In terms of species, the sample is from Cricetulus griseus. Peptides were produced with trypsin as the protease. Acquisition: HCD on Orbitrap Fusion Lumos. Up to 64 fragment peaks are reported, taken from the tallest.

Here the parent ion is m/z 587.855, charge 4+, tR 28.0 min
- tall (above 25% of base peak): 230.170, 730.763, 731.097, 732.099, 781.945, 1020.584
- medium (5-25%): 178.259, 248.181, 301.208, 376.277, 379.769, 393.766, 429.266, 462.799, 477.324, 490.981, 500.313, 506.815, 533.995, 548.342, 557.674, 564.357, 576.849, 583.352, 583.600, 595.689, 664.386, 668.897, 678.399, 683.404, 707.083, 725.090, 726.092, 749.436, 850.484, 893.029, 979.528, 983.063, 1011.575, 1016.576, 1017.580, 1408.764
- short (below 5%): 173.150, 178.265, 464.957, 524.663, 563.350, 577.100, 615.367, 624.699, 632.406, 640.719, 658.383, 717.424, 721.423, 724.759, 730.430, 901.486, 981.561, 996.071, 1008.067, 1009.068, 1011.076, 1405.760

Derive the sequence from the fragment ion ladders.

The 4+ precursor at m/z 587.855 corresponds to a neutral mass of 2347.391 Da.

y ions in order from the C-terminus, measured from water plus a proton (19.018):
y1 376.277: +357.259 = K(+229.16)
y2 477.324: +101.047 = T
y3 564.357: +87.033 = S
y4 678.399: +114.042 = N
y5 749.436: +71.037 = A
y6 850.484: +101.048 = T
y7 979.528: +129.044 = E
Last y ion to MH+: 1368.87 = a stretch of undetermined residues

From the N-terminus, the b series, with one proton (1.007) as its origin:
b1 301.208: +300.201 = A with the terminal +229.16
b2 429.266: +128.058 = Q

Given the precursor mass, the b ion at 429.266 and the y ion at 979.528 break bonds that are 940.61 apart: a stretch of undetermined residues

Partial sequence: [+229.1629]-AQ{940.61}ETANSTK[+229.1629].

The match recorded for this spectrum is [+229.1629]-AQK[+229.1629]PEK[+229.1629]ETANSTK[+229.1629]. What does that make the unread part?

940.61 Da is K[+229.1629]PEK[+229.1629], whose residues add up to 940.611.
Calculated mass 2347.388 Da; observed 2347.391 Da.

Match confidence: confident
Ions assigned: 230.170 intact tag; 781.945 y10 2+; 678.399 y4; 583.600 parent-NH3 4+; 393.766 b3 2+; 850.484 y6; 376.277 y1; 564.357 y3; 749.436 y5; 500.313 b7 3+; 595.689 b10 3+; 301.208 b1; 477.324 y2; 429.266 b2; 583.352 parent-H2O 4+; 533.995 b8 3+; 668.897 y8 2+; 683.404 y12 3+; 506.815 b5 2+; 557.674 b9 3+; 979.528 y7; 893.029 b10 2+; 624.699 b11 3+; 658.383 b12 3+; 640.719 y11 3+